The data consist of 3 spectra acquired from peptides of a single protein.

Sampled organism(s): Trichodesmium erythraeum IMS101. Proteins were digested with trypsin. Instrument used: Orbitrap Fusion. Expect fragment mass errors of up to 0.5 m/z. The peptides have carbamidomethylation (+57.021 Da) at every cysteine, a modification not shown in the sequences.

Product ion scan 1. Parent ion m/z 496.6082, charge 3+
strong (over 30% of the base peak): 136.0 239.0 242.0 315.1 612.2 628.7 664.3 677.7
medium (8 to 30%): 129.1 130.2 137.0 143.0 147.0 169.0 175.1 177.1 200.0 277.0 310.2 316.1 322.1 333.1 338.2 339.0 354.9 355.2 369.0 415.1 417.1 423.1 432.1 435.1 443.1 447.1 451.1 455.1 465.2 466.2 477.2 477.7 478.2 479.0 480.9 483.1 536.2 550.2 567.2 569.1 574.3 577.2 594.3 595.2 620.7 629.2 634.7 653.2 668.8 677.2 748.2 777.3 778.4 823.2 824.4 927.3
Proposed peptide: QLIQEVLDAYPAK
Match probability: 0.99
Interpreted peaks: 136.0 [Imm-Y], 147.0 [y1], 200.0 [y2-18], 242.0 [b2], 315.1 [y3], 333.1 [y6^2+], 355.2 [b3], 465.2 [b4-18], 478.2 [y4], 483.1 [b4], 567.2 [y10^2+], 595.2 [b5-17], 612.2 [b5], 664.3 [y6], 777.3 [y7]

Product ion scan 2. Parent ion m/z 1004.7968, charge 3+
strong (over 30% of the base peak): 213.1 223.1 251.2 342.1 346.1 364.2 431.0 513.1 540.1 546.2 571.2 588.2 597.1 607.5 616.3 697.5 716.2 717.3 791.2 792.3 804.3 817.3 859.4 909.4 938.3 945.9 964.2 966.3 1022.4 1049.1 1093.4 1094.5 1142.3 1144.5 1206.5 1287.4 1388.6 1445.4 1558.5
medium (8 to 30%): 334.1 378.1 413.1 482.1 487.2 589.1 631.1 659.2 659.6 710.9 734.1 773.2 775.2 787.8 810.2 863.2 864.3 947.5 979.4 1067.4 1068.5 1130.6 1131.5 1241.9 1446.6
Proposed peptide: HIIPAFDDLGM[Oxidation]EVIGTGYEFGHGDDYK
Match probability: 0.99
Interpreted peaks: 213.1 [y3^2+], 223.1 [a2], 251.2 [b2], 364.2 [b3], 540.1 [y4], 597.1 [y5], 734.1 [y6], 773.2 [y7-18], 775.2 [b14-18^2+], 791.2 [y7], 863.2 [b16^2+ or b24^3+], 909.4 [b8], 938.3 [y8], 1022.4 [b9], 1067.4 [y9], 1068.5 [y9 isotope], 1287.4 [y11], 1388.6 [y12], 1445.4 [y13], 1446.6 [y13 isotope], 1558.5 [y14]

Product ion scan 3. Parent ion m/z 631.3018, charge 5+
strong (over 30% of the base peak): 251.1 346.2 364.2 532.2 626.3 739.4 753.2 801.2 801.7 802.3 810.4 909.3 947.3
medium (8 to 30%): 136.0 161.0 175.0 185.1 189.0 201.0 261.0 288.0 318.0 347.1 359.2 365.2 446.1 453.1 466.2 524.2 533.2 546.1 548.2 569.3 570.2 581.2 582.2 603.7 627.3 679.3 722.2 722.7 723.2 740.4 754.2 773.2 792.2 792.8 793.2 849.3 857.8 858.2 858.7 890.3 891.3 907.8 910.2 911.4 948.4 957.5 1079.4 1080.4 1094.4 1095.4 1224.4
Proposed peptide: HIIPAFDDLGMEVIGTGYEFGHGDDYKR
Match probability: 0.99
Interpreted peaks: 136.0 [Imm-Y], 175.0 [y1], 251.1 [b2], 346.2 [b3-18], 364.2 [b3], 365.2 [b3 isotope], 466.2 [y3], 532.2 [b5], 581.2 [y4], 582.2 [y4 isotope], 679.3 [b6], 722.2 [y12^2+], 753.2 [y6], 754.2 [y6 isotope], 801.7 [y14^2+], 857.8 [y15^2+], 890.3 [y7], 907.8 [y16^2+], 909.3 [b8], 910.2 [b8 isotope], 947.3 [y8], 948.4 [y8 isotope], 1079.4 [b10], 1080.4 [b10 isotope], 1094.4 [y9]

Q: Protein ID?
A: Nitrogenase protein alpha chain (nifD, O84929).

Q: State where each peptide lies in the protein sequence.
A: QLIQEVLDAYPAK (11-23), HIIPAFDDLGMEVIGTGYEFGHGDDYK (364-390), HIIPAFDDLGMEVIGTGYEFGHGDDYKR (364-391).

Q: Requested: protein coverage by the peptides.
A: 41 of the 485 residues, or 8%.